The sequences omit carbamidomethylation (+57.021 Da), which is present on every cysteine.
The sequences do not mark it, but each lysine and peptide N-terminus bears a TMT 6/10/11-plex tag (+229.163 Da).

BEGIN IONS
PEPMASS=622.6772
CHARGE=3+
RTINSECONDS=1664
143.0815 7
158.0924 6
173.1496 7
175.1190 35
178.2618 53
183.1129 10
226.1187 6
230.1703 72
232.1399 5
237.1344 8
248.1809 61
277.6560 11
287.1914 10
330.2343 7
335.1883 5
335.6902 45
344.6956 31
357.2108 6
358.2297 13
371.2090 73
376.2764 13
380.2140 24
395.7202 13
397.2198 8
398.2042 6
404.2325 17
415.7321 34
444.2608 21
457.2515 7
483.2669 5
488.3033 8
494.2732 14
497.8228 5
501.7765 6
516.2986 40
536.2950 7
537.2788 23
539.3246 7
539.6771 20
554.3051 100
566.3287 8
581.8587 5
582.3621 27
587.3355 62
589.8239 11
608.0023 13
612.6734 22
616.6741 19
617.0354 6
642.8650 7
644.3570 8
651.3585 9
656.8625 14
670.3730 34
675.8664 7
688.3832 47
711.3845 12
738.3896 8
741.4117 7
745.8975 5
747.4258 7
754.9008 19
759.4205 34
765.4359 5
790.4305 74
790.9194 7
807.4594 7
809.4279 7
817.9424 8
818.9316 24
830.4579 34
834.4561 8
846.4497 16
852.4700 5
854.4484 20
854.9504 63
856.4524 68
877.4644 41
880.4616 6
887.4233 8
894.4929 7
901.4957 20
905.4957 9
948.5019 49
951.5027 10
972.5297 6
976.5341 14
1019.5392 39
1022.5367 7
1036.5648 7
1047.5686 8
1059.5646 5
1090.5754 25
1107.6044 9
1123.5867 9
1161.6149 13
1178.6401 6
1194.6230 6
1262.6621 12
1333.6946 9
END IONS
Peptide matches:
1. GASAATAAAASPRPPQGR (confidence 0.99)
Mods: only the fixed ones
Elemental formula: C75[13C]4H133N26[15N]O25
Calculated monoisotopic mass: 1865.0070 Da
Backbone bonds with an ion: 15 of 17
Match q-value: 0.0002
Peak labels: 554.3051 is y(5), 230.1703 is intact tag, 587.3355 is b(5), 948.5019 is y(9)-NH3, 688.3832 is b(6), 877.4644 is y(8)-NH3, 516.2986 is b(4), 1019.5392 is y(10)-NH3, 175.1190 is y(1), 670.3730 is b(6)-H2O, 759.4205 is b(7), 830.4579 is b(8), 1090.5754 is y(11)-NH3, 537.2788 is y(5)-NH3, 901.4957 is b(9), 616.6741 is prec-H2O³⁺, 754.9008 is y(16)²⁺, 404.2325 is y(7)²⁺, 846.4497 is b(17)²⁺, 656.8625 is b(13)²⁺, 358.2297 is b(2), 395.7202 is y(7)-NH3²⁺, 1161.6149 is y(12)-NH3, 711.3845 is y(15)²⁺, 1262.6621 is y(13)-NH3, 277.6560 is y(5)²⁺, 589.8239 is y(12)²⁺, 287.1914 is b(1), 1107.6044 is y(11), 1333.6946 is y(14)-NH3, 488.3033 is a(4), 817.9424 is b(16)²⁺, 675.8664 is y(14)²⁺, 330.2343 is a(2), 807.4594 is y(7), 809.4279 is b(16)-NH3²⁺, 894.4929 is y(8), 741.4117 is b(7)-H2O, 143.0815 is AA internal, 1036.5648 is y(10), 457.2515 is y(4), 226.1187 is PQ internal, 972.5297 is b(10), 1178.6401 is y(12), 158.0924 is y(1)-NH3, 745.8975 is y(16)-H2O²⁺, 483.2669 is y(9)²⁺, 1059.5646 is b(11), 232.1399 is y(2)

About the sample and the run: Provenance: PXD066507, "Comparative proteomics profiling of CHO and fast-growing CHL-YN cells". The sample was prepared from Cricetulus griseus. Conditions of this sample: tmt channels: CHO-K1-IgG cells, CHL-YN-IgG cells, lung tissue (triplicates); fraction: 12. The digesting enzyme was trypsin. The instrument was Orbitrap Fusion Lumos, and the fragmentation method was HCD.